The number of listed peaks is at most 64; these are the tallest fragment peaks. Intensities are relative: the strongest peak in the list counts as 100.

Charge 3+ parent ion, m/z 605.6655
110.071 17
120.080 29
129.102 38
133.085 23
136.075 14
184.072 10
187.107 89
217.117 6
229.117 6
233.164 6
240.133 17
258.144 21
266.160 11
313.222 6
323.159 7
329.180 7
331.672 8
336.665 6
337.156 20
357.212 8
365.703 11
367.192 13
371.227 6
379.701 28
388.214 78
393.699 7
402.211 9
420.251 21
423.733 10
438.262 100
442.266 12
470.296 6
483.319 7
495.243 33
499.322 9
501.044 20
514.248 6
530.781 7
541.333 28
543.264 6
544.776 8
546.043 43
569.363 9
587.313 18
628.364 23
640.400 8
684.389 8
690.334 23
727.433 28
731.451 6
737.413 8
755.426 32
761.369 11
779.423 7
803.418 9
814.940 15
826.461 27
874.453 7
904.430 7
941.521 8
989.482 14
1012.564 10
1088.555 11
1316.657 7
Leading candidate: HKYNFIADVVEKIAPA, 99%
Mods: none | Theoretical neutral mass: 1813.9727 Da | Error: +1.1 ppm | Explained intensity: 45% | Protein's organism: Homo sapiens | Observed mass: 1813.975 Da | Stretches of unproven order: H1-K2, Y3-N4, P15-A16
Peak assignments:
110.071 17 imm H
120.080 29 imm F
129.102 38 none
133.085 23 none
136.075 14 imm Y
184.072 10 none
187.107 89 y2
217.117 6 none
229.117 6 int(VE)
233.164 6 none
240.133 17 y3-H2O
258.144 21 y3
266.160 11 b2
313.222 6 int(KIA)
323.159 7 none
329.180 7 none
331.672 8 none
336.665 6 b5-H2O++
337.156 20 b5-NH3++
357.212 8 int(VEK)
365.703 11 none
367.192 13 none
371.227 6 y4
379.701 28 none
388.214 78 none
393.699 7 b6-NH3++
402.211 9 b6++
420.251 21 none
423.733 10 none
438.262 100 none
442.266 12 int(EKIA)
470.296 6 int(VEKI)
483.319 7 none
495.243 33 b8++
499.322 9 y5
501.044 20 none
514.248 6 none
530.781 7 none
541.333 28 none
543.264 6 b4
544.776 8 b9++
546.043 43 none
569.363 9 none
587.313 18 none
628.364 23 y6
640.400 8 none
684.389 8 none
690.334 23 b5
727.433 28 y7
731.451 6 none
737.413 8 none
755.426 32 none
761.369 11 none
779.423 7 b13++
803.418 9 b6
814.940 15 b14++
826.461 27 none
874.453 7 b7
904.430 7 none
941.521 8 y9
989.482 14 b8
1012.564 10 y10
1088.555 11 b9
1316.657 7 b11

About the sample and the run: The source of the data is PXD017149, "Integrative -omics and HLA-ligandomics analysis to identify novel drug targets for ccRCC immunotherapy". The sample is from Homo sapiens. Recorded for this sample: material: tumor tissue; clinical group: clear cell renal cell carcinoma; extract: HLA class II peptides (Tü39 and L243 immunoprecipitation). The peptides went into the measurement without being digested by a protease. Fragmentation by HCD; spectra measured on LTQ Orbitrap.